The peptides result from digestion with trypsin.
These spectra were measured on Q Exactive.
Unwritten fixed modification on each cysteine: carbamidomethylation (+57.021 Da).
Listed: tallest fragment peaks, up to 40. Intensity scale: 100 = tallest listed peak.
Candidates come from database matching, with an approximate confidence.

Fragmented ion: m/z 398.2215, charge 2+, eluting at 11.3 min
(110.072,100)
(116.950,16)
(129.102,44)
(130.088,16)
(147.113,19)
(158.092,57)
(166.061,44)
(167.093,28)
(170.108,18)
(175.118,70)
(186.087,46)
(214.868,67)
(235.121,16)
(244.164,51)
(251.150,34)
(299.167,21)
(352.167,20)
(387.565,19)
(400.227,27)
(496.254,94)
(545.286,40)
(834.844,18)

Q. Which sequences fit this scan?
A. IHDVSPK (90%)

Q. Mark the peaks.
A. 147.113 y1; 244.164 y2; 545.286 y5; 251.150 b2; 129.102 y1-H2O; 130.088 y1-NH3; 110.072 Imm-H

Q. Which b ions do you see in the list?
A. b2.

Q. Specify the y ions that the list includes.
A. y1, y2 and y5.

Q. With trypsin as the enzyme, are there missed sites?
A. No missed sites.

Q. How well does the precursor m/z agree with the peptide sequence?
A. The m/z should be 398.2216 in theory, so the error is -0.3 ppm.